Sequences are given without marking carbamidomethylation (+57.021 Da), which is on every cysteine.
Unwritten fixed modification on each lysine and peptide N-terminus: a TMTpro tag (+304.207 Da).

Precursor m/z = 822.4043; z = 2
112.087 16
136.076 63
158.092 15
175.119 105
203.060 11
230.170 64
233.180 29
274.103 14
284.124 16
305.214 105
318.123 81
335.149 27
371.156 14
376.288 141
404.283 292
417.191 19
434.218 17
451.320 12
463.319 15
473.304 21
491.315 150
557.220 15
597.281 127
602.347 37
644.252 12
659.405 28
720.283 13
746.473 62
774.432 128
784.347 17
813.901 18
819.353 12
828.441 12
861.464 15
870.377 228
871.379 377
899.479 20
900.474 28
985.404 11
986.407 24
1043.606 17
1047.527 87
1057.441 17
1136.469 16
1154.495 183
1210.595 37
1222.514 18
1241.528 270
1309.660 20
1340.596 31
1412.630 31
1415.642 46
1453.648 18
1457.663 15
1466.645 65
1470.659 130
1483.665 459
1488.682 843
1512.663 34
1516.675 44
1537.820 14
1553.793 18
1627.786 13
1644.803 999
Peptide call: VSPADSGEYVCR
Confidence: 0.99
Modifications: only the fixed ones; Chemical formula: C63[13C]7H111N17[15N]2O24S; Calculated monoisotopic mass: 1642.7946 Da; Precursor error: -0.3 ppm; Explained intensity: 32%; From protein: Basement membrane-specific heparan sulfate proteoglycan core protein (HSPG2, A0A9F5JAX4); Protein positions: 2704-2715
Identified fragments: R-NH3 immonium = 112.087, Y immonium = 136.076, y1-NH3 = 158.092, y1 = 175.119, internal-ADS = 274.103, internal-PAD = 284.124, whole tag = 305.214, y2-NH3 = 318.123, y2 = 335.149, internal-SPAD = 371.156, a1 = 376.288, b1 = 404.283, y3-NH3 = 417.191, y3 = 434.218, a2 = 463.319, b2-H2O = 473.304, b2 = 491.315, internal-PADSGE = 557.220, y4 = 597.281, b4 = 659.405, b5 = 774.432, b6 = 861.464, y7 = 870.377, b7-H2O = 900.474, y8 = 985.404, b8 = 1047.527, y10-NH3 = 1136.469, b9 = 1210.595, y11-H2O = 1222.514, b10 = 1309.660

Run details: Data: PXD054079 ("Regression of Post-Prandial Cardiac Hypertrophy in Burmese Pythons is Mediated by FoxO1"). The biological source of the sample is Python bivittatus. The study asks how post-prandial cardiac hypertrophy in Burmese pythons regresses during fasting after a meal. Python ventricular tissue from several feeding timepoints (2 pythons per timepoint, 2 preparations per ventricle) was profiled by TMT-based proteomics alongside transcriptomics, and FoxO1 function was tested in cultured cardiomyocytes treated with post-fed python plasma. Sample details: material: heart ventricle tissue; mixed: pooled feeding timepoints (TMT multiplex). Cleaved with trypsin. Spectra were acquired on Q Exactive HF-X. Note that fragments of known charge are reported as if singly charged.